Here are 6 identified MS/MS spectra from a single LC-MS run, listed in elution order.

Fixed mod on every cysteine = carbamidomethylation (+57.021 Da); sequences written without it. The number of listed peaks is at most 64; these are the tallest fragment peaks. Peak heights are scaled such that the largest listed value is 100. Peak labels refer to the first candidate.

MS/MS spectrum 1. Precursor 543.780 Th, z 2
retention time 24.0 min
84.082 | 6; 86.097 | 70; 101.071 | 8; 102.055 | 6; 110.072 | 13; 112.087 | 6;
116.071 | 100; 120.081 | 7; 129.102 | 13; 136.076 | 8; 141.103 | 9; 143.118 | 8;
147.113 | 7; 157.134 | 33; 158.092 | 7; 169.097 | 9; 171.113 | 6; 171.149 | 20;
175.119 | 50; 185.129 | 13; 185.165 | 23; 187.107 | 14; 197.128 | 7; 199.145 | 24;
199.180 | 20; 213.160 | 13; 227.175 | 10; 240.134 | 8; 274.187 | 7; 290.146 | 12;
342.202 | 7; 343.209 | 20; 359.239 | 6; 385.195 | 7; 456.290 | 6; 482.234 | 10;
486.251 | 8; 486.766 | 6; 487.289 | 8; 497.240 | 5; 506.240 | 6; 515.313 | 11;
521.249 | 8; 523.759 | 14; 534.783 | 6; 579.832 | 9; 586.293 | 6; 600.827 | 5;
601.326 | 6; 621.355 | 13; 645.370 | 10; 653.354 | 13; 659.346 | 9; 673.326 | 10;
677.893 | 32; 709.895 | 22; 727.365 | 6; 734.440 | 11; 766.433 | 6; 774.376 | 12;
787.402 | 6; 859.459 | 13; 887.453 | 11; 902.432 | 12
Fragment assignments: y1 +R 175.12; y3 +AL 359.24; y5 +AG 487.29; y7 +GD 659.35; y8 +Q 787.40; y9 +D 902.43; b2 +AI 185.13; y1-NH3 158.09; y8-H2O^2 385.20; a2 157.13; precursor-H2O^2 534.78; L/I immonium 86.10; Q immonium 101.07; R-NH3 immonium 112.09
Candidate: AIDQGDAGALR
Estimated probability: 99%
Modifications: none | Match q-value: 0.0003

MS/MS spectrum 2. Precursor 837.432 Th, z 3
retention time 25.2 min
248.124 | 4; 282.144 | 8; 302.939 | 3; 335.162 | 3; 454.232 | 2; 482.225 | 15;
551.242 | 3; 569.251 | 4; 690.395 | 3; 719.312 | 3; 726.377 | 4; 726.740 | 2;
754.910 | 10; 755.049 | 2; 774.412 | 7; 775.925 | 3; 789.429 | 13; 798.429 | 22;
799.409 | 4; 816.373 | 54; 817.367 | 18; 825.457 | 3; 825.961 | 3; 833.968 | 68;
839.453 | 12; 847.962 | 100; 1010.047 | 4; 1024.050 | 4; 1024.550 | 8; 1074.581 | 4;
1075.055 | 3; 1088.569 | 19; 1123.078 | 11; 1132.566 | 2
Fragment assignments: y3 +TGA 248.12; y8 719.31; y9 +P 816.37; b13^2 690.40; b14^2 +E 754.91; b15^2 +S 798.43; b16^2 +V 847.96; b20^2 1024.05; b21^2 +E 1088.57; b15-H2O^2 789.43; b16-NH3^2 839.45; b22-H2O^2 1123.08; internal-PPS 282.14; internal-PPSAE 482.23; b20^2 13C 1024.55
Candidate: RASRPVSKPAESLESVPPSAESTGA
Estimated probability: 90%
Modifications: none | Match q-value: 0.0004

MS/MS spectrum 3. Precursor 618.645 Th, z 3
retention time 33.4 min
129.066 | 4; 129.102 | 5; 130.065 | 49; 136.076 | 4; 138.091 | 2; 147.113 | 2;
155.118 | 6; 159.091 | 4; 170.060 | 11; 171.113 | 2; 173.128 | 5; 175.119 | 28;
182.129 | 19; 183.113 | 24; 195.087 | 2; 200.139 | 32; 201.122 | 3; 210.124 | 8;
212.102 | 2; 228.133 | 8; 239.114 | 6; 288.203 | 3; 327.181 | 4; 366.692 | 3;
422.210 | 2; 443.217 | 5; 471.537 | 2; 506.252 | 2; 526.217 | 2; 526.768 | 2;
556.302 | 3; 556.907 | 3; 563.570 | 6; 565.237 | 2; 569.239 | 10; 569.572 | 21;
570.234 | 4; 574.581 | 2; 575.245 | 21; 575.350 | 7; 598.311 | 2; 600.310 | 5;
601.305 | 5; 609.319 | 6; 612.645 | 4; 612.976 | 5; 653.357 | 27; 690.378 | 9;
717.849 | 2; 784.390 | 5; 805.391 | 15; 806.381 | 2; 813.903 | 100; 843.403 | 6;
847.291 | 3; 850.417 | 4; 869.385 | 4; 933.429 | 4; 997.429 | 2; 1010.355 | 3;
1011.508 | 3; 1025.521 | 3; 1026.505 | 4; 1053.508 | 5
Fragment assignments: y1 +R 175.12; y3 +HM 443.22; y4 +L 556.30; y5 +P 653.36; y5^2 327.18; y6 +M 784.39; y9 +GGQ 1026.51; y14^2 813.90; b2 +QV 228.13; y14-NH3^2 805.39; b2-H2O 210.12; b10-NH3 1053.51; b10-H2O^2 526.77; a2 200.14; precursor-H2O^3 612.65; precursor-NH3^3 612.98; internal-PARFE 601.31
Candidate: QVPARFEGGQMPLHMR
Estimated probability: 90%
Modifications: none | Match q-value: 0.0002

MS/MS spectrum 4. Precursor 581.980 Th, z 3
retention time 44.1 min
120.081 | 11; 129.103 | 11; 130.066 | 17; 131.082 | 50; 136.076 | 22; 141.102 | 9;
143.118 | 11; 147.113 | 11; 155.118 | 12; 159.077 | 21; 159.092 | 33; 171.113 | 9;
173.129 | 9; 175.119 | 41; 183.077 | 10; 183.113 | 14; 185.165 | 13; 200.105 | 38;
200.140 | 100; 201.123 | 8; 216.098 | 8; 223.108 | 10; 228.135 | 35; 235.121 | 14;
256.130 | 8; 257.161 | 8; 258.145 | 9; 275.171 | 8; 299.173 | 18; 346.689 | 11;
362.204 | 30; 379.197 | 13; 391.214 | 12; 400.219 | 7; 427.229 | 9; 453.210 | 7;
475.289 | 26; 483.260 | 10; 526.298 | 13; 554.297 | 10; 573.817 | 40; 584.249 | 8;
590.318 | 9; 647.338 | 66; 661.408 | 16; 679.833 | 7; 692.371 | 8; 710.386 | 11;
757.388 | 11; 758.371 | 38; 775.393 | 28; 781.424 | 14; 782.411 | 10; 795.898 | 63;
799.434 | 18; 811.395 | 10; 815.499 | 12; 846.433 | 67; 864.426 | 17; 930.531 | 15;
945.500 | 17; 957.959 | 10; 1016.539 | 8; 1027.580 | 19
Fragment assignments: y1 +K 147.11; y2 +Q 275.17; y3 +S 362.20; y4 +L 475.29; y5 +D 590.32; y6 +G 647.34; y7 +Q 775.39; y8 +A 846.43; y9 +V 945.50; y10 +A 1016.54; b2 +NI 228.14; b3 +A 299.17; b4 +Q 427.23; b5 +V 526.30; b8 +TTA 799.43; y1-H2O 129.10; y2-H2O 257.16; y2-NH3 258.15; y7-H2O 757.39; y7-NH3 758.37; y7-H2O^2 379.20; b7-H2O 710.39; b8-H2O 781.42; b8-NH3 782.41; a2 200.14; internal-AV-CO 143.12; internal-AV 171.11; internal-VT-CO 173.13; internal-VT-H2O 183.11; internal-AQ 200.11; internal-VT 201.12; internal-SQ 216.10; internal-AQVT 400.22
Candidate: NIAQVTTAVAQGDLSQK
Estimated probability: 99%
Modifications: none | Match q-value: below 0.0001

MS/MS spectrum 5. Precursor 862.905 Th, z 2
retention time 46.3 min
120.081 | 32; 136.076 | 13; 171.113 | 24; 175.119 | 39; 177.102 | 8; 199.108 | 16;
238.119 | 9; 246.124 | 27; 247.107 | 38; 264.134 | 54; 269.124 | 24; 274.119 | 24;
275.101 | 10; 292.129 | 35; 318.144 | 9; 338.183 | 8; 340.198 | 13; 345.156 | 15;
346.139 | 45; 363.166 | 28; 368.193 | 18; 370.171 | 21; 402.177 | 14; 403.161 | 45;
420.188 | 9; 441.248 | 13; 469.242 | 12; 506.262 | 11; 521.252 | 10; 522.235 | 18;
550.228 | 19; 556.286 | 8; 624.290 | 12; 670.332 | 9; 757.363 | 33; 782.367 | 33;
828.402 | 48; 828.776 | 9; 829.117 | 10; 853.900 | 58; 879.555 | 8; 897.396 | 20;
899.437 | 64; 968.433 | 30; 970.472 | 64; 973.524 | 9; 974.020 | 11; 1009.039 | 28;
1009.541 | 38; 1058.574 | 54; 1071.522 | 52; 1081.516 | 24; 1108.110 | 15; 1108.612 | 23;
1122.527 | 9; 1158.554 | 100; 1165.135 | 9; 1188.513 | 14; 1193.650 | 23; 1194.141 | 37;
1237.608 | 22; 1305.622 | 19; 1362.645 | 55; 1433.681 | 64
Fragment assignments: y1 +R 175.12; y2 +Y 338.18; y4 +AF 556.29; y5 +N 670.33; y6 +S 757.36; y7 +A 828.40; y8 +A 899.44; y9 +A 970.47; y10 +T 1071.52; y11 +S 1158.55; y12 +F 1305.62; y13 +G 1362.65; y14 +A 1433.68; b2 +QY 292.13; b3 +A 363.17; b4 +G 420.19; b2-H2O 274.12; b2-NH3 275.10; b3-H2O 345.16; b3-NH3 346.14; b4-H2O 402.18; b4-NH3 403.16; b5-NH3 550.23; a2 264.13; precursor-H2O^2 853.90; F immonium 120.08; Y immonium 136.08
Candidate: QYAGFSTAAASNAFYR
Estimated probability: 99%
Modifications: none | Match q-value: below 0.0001
Likely also present: TPGNVVAVRPLKDGVIADFETTER (3+), giving b2 199.11; b4 370.17; b5 469.24; y6 782.37; y7 897.40; y8 968.43; y9 1081.52; y11 1237.61

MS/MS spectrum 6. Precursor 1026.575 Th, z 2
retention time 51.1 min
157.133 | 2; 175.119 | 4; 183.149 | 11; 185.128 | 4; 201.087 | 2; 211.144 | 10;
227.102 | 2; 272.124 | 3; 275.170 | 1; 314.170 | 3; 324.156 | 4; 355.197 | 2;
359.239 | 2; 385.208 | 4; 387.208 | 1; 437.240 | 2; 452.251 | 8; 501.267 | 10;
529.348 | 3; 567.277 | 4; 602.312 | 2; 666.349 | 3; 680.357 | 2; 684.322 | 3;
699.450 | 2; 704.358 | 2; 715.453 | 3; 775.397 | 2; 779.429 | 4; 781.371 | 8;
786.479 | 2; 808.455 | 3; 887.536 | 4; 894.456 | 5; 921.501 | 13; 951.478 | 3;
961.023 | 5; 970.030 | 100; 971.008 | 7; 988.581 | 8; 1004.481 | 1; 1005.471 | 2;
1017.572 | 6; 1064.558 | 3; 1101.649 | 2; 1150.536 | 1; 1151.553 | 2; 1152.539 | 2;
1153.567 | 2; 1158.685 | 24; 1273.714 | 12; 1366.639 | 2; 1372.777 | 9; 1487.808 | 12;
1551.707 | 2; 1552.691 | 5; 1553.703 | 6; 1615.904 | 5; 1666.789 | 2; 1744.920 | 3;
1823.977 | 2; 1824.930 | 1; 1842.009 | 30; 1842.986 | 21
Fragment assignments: y1 +R 175.12; y3 +LA 359.24; y5 +GL 529.35; y7 +SV 715.45; y8 +A 786.48; y9 +T 887.54; y10 +T 988.58; y11 +L 1101.65; y12 +G 1158.69; y13 +D 1273.71; y14 +V 1372.78; y15 +D 1487.81; y16 +K 1615.90; y16^2 808.46; y18 +PE 1842.01; y18^2 921.50; y19^2 +P 970.03; b2 +IP 211.14; b4 +PE 437.24; b6 +KD 680.36; b7 +V 779.43; b8 +D 894.46; b9 +G 951.48; b10 +L 1064.56; y18-H2O 1823.98; y19-H2O^2 961.02; b14-NH3^2 704.36; a2 183.15; precursor-H2O^2 1017.57; internal-LA-CO 157.13; internal-LA 185.13; internal-PE 227.10; internal-VDG 272.12; internal-PPE 324.16; internal-PEK 355.20; internal-VDGL 385.21; internal-PPEK 452.25; internal-PPEKD 567.28; internal-PPEKDV 666.35; internal-PEKDVD 684.32
Candidate: IPPEKDVDGLTTASVGLLAR
Estimated probability: 99%
Modifications: none | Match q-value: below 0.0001

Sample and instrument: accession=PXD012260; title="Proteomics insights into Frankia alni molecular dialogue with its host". Biological source: Frankia alni ACN14a. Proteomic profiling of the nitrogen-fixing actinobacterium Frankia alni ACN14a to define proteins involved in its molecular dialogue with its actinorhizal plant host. Sample details: strain: ACN14a. Protein cleavage by trypsin. For these measurements the instrument was Q Exactive.